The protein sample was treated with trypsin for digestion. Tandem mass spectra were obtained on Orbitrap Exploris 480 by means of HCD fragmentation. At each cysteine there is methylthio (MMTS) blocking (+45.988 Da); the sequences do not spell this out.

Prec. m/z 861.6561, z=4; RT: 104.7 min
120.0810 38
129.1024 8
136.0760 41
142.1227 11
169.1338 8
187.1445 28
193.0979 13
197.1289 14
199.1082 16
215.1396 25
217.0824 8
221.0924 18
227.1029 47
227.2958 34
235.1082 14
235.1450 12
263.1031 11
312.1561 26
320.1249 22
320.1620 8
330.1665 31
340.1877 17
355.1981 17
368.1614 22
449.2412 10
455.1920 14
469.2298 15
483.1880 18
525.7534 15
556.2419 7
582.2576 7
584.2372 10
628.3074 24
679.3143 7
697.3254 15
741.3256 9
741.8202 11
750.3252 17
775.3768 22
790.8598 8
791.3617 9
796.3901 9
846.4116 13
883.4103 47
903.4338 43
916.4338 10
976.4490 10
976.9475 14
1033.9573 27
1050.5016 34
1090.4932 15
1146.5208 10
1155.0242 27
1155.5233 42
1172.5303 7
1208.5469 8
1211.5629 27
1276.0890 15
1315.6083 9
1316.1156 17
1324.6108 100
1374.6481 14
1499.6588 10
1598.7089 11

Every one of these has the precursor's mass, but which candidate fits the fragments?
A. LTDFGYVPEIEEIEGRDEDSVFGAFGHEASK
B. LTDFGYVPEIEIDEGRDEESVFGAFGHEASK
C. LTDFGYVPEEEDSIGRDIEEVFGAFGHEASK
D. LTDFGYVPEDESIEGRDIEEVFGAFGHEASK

The peptide is LTDFGYVPEIEIDEGRDEESVFGAFGHEASK (B). The counts of b and y ions that match are 17 for A, 19 for B, 15 for C and 15 for D.

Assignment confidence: 99%
Ions assigned: 120.0810 imm(F); 129.1024 y1-H2O; 136.0760 imm(Y); 187.1445 a2; 193.0979 GY-CO internal; 197.1289 b2-H2O; 199.1082 PE-CO internal; 215.1396 b2; 217.0824 TD internal; 221.0924 GY internal; 227.1029 PE internal; 235.1082 DF-CO internal; 263.1031 DF internal; 312.1561 b3-H2O; 320.1249 DFG internal; 320.1620 GYV internal; 330.1665 b3; 340.1877 PEI internal; 368.1614 FGY internal; 469.2298 PEIE internal; 483.1880 DFGY internal; 525.7534 y10^2+; 628.3074 y6; 679.3143 b6-H2O; 697.3254 b6; 775.3768 y7; 796.3901 b7; 846.4116 y8; 883.4103 y16^2+; 903.4338 y9; 916.4338 y25^3+; 976.4490 y18^2+; 976.9475 y18^2+ isotope; 1033.9573 y19^2+; 1050.5016 y10; 1090.4932 y20^2+; 1155.0242 y21^2+; 1155.5233 y21^2+ isotope; 1211.5629 y22^2+; 1276.0890 y23^2+; 1315.6083 y24-H2O^2+; 1316.1156 y24-H2O^2+ isotope; 1324.6108 y24^2+